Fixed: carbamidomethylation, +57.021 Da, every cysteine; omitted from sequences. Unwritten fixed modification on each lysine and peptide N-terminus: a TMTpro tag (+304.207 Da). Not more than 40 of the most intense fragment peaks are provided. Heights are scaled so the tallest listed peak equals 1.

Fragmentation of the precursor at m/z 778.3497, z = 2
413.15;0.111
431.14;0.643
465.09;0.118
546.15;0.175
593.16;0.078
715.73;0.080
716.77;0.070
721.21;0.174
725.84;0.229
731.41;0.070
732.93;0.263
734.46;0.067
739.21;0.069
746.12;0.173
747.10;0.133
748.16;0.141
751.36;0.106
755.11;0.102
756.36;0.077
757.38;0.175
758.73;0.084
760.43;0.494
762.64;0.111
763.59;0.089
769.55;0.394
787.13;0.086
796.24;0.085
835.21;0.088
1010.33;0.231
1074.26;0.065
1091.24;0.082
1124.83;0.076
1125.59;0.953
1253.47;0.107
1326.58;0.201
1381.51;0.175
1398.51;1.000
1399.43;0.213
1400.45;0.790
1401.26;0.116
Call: CQQCEDQQR
Chance of being right: 0.99
Alternatives: none found
PTMs: only the fixed ones; Chemical formula: C53[13C]7H99N19[15N]2O23S2; Explained intensity: 29%; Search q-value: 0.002; Taxon: Homo sapiens
Ions assigned:
y3 431.14
y4 546.15
y6 835.21
y8 1091.24
b1 465.09
b2 593.16
b3 721.21
b5 1010.33
b7 1253.47
b8 1381.51
y3-18 413.15
y8-17 1074.26
parent-18^2+ 769.55

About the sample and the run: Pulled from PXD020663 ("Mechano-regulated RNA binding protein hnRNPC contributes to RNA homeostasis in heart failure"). The material is from Homo sapiens. Enzyme: trypsin. Recorded with CID fragmentation (instrument: Orbitrap Fusion Lumos). Expect fragment mass errors of up to 0.5 m/z.